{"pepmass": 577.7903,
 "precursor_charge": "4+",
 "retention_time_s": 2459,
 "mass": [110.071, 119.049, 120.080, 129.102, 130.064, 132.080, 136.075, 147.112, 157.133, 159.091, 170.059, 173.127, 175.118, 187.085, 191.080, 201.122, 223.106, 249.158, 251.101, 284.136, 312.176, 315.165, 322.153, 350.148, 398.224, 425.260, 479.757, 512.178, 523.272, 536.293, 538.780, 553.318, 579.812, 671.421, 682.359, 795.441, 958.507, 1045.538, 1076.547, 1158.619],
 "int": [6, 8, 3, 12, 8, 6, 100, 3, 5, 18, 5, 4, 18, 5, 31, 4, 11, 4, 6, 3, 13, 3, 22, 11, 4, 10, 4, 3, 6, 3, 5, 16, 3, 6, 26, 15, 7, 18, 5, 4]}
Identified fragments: y1 175.118 | y2 312.176 | y3 425.260 | y4 553.318 | y5 682.359 | y6 795.441 | y6(2+) 398.224 | y7 958.507 | y7(2+) 479.757 | y8 1045.538 | y8(2+) 523.272 | y9 1158.619 | y9(2+) 579.812 | b2 350.148 | y4-NH3 536.293 | a2 322.153 | SL-CO internal 173.127 | SL internal 201.122 | SY-CO internal 223.106 | SY internal 251.101 | NSL internal 315.165 | immonium H 110.071 | immonium Y 136.075 | immonium W 159.091
Likeliest peptide: YWEDNKNSLISYLEQIHR [confident, 99%]
Theoretical neutral mass: 2307.1284 Da
Precursor error: +1.6 ppm
Organism: Homo sapiens
Observed mass: 2307.132 Da
Stretches of unproven order: Y1-W2, E3-L9

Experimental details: The sample was sourced from Homo sapiens. Experimental condition: material: urine; clinical group: healthy; extract: protein fraction (ultrafiltration retentate, digested); fraction: fraction 7-9; method: LC-MS/MS, Q Exactive. The peptide ions were fragmented by HCD.